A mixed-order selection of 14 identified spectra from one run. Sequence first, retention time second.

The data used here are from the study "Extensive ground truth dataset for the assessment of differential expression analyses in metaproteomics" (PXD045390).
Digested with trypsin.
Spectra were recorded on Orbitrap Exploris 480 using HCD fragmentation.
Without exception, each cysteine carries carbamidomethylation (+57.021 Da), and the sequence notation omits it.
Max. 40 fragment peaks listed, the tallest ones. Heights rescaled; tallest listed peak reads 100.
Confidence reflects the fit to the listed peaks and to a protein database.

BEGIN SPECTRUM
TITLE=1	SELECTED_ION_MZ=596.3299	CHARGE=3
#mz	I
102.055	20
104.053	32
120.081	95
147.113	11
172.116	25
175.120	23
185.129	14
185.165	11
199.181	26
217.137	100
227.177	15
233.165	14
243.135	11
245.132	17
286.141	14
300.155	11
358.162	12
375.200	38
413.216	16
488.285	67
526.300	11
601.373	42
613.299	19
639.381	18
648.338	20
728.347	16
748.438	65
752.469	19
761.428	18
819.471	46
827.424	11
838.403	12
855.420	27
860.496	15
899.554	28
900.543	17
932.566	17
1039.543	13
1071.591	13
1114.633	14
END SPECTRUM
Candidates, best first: {"LNADQALELAFLLAER": "high, 98%"}
Ions assigned: 175.120 y1 | 375.200 y3 | 488.285 y4 | 601.373 y5 | 748.438 y6 | 819.471 y7 | 932.566 y8 | 613.299 b6 | 855.420 b8 | 1039.543 b10 | 838.403 b8-NH3 | 827.424 a8 | 185.129 internal AL | 199.181 internal LL-CO | 227.177 internal LL | 243.135 internal LE | 102.055 immonium E | 120.081 immonium F
Probable co-eluting peptide: MIADLEDVFILLHEK (3+, m/z 595.99): 147.113 y1 | 245.132 b2 | 413.216 y3 | 526.300 y4 | 639.381 y5 | 752.469 y6
Recorded at 128.4 min

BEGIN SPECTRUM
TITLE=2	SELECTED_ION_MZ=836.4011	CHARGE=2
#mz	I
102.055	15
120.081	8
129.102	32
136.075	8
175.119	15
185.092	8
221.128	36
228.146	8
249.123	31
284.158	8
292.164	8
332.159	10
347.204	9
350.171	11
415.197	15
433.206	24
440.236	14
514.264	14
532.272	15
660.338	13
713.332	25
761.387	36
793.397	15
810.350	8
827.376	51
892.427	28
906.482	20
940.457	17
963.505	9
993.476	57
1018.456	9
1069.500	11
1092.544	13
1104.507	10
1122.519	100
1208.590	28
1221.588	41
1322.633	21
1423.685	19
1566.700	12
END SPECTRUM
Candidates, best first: {"TFTTVETMTNAQTAR": "high, 99%"}
Ions assigned: 175.119 y1 | 347.204 y3 | 660.338 y6 | 761.387 y7 | 892.427 y8 | 993.476 y9 | 1122.519 y10 | 1221.588 y11 | 1322.633 y12 | 1423.685 y13 | 249.123 b2 | 350.171 b3 | 1104.507 y10-H2O | 332.159 b3-H2O | 433.206 b4-H2O | 532.272 b5-H2O | 221.128 a2 | 102.055 immonium E | 120.081 immonium F
Probable co-eluting peptide: ARPTYGFLGEESEEINGTDGAHR (3+, m/z 836.06): 228.146 b2 | 440.236 y4 | 713.332 y7 | 793.397 b7 | 827.376 y8 | 906.482 b8 | 940.457 y9 | 963.505 b9 | 1069.500 y10 | 1092.544 b10 | 1566.700 b14
Recorded at 68.5 min

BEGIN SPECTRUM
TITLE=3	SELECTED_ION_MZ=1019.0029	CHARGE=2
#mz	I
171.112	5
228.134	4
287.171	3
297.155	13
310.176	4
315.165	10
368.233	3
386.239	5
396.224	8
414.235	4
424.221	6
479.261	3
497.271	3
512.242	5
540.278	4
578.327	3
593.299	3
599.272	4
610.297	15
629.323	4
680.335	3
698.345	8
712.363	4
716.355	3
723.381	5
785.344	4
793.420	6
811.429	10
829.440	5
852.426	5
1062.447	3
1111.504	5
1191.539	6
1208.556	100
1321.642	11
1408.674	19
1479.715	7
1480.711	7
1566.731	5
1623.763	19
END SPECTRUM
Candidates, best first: {"VAGSVGSASLPGSDEIWNYK": "high, 99%"}
Ions assigned: 310.176 y2 | 424.221 y3 | 610.297 y4 | 723.381 y5 | 852.426 y6 | 1111.504 y9 | 1208.556 y10 | 1321.642 y11 | 1408.674 y12 | 1479.715 y13 | 1566.731 y14 | 1623.763 y15 | 171.112 b2 | 228.134 b3 | 315.165 b4 | 414.235 b5 | 629.323 b8 | 716.355 b9 | 829.440 b10 | 1191.539 y10-NH3 | 297.155 b4-H2O | 396.224 b5-H2O | 540.278 b7-H2O | 698.345 b9-H2O | 811.429 b10-H2O | 287.171 a4 | 386.239 a5 | 1480.711 y13+i
Recorded at 99.6 min

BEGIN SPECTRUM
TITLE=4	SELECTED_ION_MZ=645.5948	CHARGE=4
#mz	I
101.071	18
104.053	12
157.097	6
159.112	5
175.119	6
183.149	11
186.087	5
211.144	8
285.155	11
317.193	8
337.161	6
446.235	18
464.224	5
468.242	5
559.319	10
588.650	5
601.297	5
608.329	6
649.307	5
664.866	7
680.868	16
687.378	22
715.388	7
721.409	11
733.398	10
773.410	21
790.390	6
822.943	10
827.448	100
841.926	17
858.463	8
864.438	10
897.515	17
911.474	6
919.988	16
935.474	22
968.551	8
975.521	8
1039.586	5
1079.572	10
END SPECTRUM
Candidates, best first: {"AAGHPVISMAVGQPSHAAPLGALEAAR": "high, 99%"}
Ions assigned: 175.119 y1 | 317.193 y3 | 446.235 y4 | 559.319 y5 | 687.378 y7 | 897.515 y9 | 968.551 y10 | 1039.586 y11 | 680.868 y14(2+) | 773.410 y16(2+) | 822.943 y17(2+) | 858.463 y18(2+) | 337.161 b4 | 733.398 b8 | 864.438 b9 | 935.474 b10 | 468.242 b10(2+) | 841.926 b18(2+) | 715.388 b8-H2O | 157.097 internal VG | 183.149 internal PL-CO | 186.087 internal GQ | 211.144 internal PL | 285.155 internal VGQ | 464.224 internal PSHAA | 101.071 immonium Q | 104.053 immonium M
Recorded at 84.4 min

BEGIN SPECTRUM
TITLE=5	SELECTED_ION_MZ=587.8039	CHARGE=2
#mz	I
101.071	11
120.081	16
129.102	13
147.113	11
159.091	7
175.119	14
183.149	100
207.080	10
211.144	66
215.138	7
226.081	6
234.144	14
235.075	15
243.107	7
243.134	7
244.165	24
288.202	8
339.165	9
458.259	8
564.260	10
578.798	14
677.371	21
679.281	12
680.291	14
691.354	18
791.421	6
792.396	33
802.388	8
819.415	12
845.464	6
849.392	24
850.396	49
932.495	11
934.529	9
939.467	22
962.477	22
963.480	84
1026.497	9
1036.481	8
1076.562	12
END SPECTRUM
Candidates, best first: {"QNLQFNWPK": "high, 99%"}
Ions assigned: 147.113 y1 | 244.165 y2 | 691.354 y5 | 819.415 y6 | 932.495 y7 | 243.107 b2 | 129.102 y1-H2O | 802.388 y6-NH3 | 226.081 b2-NH3 | 339.165 b3-NH3 | 101.071 a1 | 578.798 precursor-H2O(2+) | 120.081 immonium F | 159.091 immonium W
Recorded at 84.0 min

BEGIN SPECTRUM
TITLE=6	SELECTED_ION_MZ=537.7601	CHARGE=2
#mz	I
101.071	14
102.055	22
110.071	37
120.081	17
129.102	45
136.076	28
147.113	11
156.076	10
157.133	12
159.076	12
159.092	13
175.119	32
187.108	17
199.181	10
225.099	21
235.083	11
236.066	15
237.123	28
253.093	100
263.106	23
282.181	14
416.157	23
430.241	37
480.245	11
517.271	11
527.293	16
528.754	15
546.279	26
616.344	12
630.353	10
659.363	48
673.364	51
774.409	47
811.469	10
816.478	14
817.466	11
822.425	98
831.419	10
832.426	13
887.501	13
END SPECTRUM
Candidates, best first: {"DHYLNWAR": "high, 99%"}
Ions assigned: 175.119 y1 | 546.279 y4 | 659.363 y5 | 822.425 y6 | 480.245 y7(2+) | 253.093 b2 | 416.157 b3 | 235.083 b2-H2O | 225.099 a2 | 528.754 precursor-H2O(2+) | 110.071 immonium H | 136.076 immonium Y | 159.092 immonium W
Probable co-eluting peptide: VSLTGSVPTGR (2+, m/z 537.30): 187.108 b2 | 430.241 y4 | 616.344 y6 | 673.364 y7 | 774.409 y8
Recorded at 60.1 min

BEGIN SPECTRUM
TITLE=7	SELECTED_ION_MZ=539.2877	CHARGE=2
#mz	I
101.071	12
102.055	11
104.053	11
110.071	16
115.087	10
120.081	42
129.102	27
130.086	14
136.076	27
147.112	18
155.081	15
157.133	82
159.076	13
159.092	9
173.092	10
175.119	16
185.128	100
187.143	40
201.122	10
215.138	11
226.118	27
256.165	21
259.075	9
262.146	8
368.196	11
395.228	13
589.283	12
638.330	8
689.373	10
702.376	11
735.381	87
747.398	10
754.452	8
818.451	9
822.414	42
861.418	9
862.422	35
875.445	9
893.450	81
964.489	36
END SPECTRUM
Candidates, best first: {"LAASPGWFTK": "high, 99%"}
Ions assigned: 147.112 y1 | 395.228 y3 | 638.330 y5 | 735.381 y6 | 368.196 y6(2+) | 822.414 y7 | 893.450 y8 | 964.489 y9 | 185.128 b2 | 256.165 b3 | 129.102 y1-H2O | 130.086 y1-NH3 | 875.445 y8-H2O | 157.133 a2 | 155.081 internal PG | 159.076 internal AS | 120.081 immonium F | 159.092 immonium W
Recorded at 79.5 min

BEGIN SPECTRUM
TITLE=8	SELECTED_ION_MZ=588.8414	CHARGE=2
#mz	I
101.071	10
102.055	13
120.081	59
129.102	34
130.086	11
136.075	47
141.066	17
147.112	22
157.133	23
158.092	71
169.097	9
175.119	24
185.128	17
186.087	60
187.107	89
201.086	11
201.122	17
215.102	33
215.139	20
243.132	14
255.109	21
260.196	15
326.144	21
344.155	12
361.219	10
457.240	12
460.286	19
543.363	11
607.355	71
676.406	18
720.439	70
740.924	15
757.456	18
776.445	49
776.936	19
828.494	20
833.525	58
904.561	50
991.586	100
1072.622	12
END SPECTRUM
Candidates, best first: {"NASALIFVVSR": "high, 99%"}
Ions assigned: 175.119 y1 | 361.219 y3 | 460.286 y4 | 607.355 y5 | 720.439 y6 | 833.525 y7 | 904.561 y8 | 991.586 y9 | 186.087 b2 | 344.155 b4 | 457.240 b5 | 255.109 b3-H2O | 326.144 b4-H2O | 158.092 a2 | 157.133 internal AL-CO | 169.097 internal VS-H2O | 185.128 internal AL | 187.107 internal VS | 120.081 immonium F
Recorded at 96.5 min

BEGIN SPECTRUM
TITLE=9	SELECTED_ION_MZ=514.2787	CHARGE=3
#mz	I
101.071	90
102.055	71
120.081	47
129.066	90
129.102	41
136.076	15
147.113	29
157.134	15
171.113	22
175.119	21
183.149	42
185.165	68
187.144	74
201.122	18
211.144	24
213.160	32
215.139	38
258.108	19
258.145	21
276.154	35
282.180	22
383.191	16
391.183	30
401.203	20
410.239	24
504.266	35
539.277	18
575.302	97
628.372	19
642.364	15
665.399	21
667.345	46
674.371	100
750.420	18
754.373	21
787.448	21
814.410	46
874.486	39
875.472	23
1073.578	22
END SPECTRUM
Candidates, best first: {"GAEPLAQSLVALDEK": "high, 99%"}
Ions assigned: 147.113 y1 | 276.154 y2 | 391.183 y3 | 504.266 y4 | 575.302 y5 | 674.371 y6 | 787.448 y7 | 874.486 y8 | 1073.578 y10 | 642.364 y12(2+) | 129.066 b2 | 258.108 b3 | 539.277 b6 | 667.345 b7 | 754.373 b8 | 129.102 y1-H2O | 258.145 y2-H2O | 101.071 a2 | 171.113 internal VA | 183.149 internal PL-CO | 185.165 internal LV-CO | 201.122 internal SL | 211.144 internal PL | 213.160 internal LV | 282.180 internal PLA | 410.239 internal PLAQ | 102.055 immonium E
Recorded at 95.9 min

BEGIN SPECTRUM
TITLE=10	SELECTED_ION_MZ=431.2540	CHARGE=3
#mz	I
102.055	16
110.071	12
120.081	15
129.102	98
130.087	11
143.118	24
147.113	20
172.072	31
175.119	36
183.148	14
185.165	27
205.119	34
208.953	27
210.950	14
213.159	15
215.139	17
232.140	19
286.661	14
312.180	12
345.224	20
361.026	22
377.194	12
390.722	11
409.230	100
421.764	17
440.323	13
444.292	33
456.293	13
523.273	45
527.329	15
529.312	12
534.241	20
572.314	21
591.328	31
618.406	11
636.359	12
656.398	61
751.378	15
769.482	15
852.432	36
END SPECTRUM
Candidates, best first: {"KVVITDINPHR": "high, 99%"}
Ions assigned: 175.119 y1 | 312.180 y2 | 409.230 y3 | 205.119 y3(2+) | 523.273 y4 | 636.359 y5 | 751.378 y6 | 852.432 y7 | 440.323 b4 | 656.398 b6 | 769.482 b7 | 110.071 immonium H
Recorded at 45.4 min

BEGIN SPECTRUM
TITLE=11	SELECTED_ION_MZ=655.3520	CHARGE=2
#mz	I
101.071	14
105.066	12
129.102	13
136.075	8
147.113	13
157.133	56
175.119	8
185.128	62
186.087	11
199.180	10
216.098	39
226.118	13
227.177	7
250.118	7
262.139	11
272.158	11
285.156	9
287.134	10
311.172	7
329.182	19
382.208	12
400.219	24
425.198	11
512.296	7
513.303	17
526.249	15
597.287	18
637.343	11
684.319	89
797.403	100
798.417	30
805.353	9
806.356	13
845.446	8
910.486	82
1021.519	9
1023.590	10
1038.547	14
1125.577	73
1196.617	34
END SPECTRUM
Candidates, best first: {"IASQLISATYDK": "high, 99%"}
Ions assigned: 147.113 y1 | 262.139 y2 | 425.198 y3 | 526.249 y4 | 597.287 y5 | 684.319 y6 | 797.403 y7 | 910.486 y8 | 1038.547 y9 | 1125.577 y10 | 1196.617 y11 | 185.128 b2 | 272.158 b3 | 400.219 b4 | 513.303 b5 | 129.102 y1-H2O | 1021.519 y9-NH3 | 382.208 b4-H2O | 157.133 a2 | 199.180 internal LI-CO | 216.098 internal SQ | 227.177 internal LI | 287.134 internal ASQ | 311.172 internal SQL-H2O | 329.182 internal SQL | 101.071 immonium Q | 136.075 immonium Y
Recorded at 70.3 min

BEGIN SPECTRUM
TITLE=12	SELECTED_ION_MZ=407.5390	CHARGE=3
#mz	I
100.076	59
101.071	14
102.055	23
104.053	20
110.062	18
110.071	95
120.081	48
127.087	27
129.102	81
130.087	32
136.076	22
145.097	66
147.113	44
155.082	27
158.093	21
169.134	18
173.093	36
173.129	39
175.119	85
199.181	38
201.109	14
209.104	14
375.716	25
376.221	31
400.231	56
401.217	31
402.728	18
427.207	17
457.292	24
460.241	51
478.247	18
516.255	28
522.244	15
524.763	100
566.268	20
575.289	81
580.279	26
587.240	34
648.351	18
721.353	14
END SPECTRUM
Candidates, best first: {"ATEDRFTPQR": "high, 99%"}
Ions assigned: 175.119 y1 | 400.231 y3 | 648.351 y5 | 402.728 y6(2+) | 460.241 y7(2+) | 524.763 y8(2+) | 575.289 y9(2+) | 173.093 b2 | 158.093 y1-NH3 | 516.255 y8-NH3(2+) | 155.082 b2-H2O | 145.097 a2 | 101.071 immonium Q | 102.055 immonium E | 120.081 immonium F
Recorded at 37.8 min

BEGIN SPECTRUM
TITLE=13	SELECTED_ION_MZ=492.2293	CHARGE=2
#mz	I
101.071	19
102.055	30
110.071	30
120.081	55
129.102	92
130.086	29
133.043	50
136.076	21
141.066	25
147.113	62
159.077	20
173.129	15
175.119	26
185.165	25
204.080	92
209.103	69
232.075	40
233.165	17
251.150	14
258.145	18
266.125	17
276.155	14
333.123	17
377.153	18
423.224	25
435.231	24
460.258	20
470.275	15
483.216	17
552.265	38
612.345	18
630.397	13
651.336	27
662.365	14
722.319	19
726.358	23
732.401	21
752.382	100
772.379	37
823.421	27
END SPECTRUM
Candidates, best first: {"CATVEFEK": "high, 99%"}
Ions assigned: 147.113 y1 | 276.155 y2 | 423.224 y3 | 552.265 y4 | 651.336 y5 | 752.382 y6 | 823.421 y7 | 232.075 b2 | 333.123 b3 | 129.102 y1-H2O | 130.086 y1-NH3 | 258.145 y2-H2O | 133.043 a1 | 204.080 a2 | 102.055 immonium E | 120.081 immonium F
Recorded at 48.3 min

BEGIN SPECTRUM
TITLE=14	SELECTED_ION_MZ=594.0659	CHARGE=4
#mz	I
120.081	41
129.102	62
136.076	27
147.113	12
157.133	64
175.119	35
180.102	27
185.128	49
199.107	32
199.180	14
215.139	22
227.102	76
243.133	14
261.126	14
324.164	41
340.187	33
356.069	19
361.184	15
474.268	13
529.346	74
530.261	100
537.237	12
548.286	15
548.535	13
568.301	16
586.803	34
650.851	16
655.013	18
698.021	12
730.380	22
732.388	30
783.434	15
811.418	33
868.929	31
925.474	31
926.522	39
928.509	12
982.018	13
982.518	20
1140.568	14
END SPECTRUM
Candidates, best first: {"IAPEILDGTYKLPVTDGSGRDR": "high, 99%"}
Ions assigned: 175.119 y1 | 324.164 y6(2+) | 530.261 y10(2+) | 586.803 y11(2+) | 650.851 y12(2+) | 732.388 y13(2+) | 811.418 y15(2+) | 868.929 y16(2+) | 925.474 y17(2+) | 982.018 y18(2+) | 655.013 y18(3+) | 698.021 y19(3+) | 730.380 y20(3+) | 185.128 b2 | 243.133 y4-H2O(2+) | 157.133 a2 | 199.107 internal PE-CO | 227.102 internal PE | 340.187 internal PEI | 568.301 internal PEILD | 136.076 immonium Y | 982.518 y18(2+)+i
Recorded at 87.3 min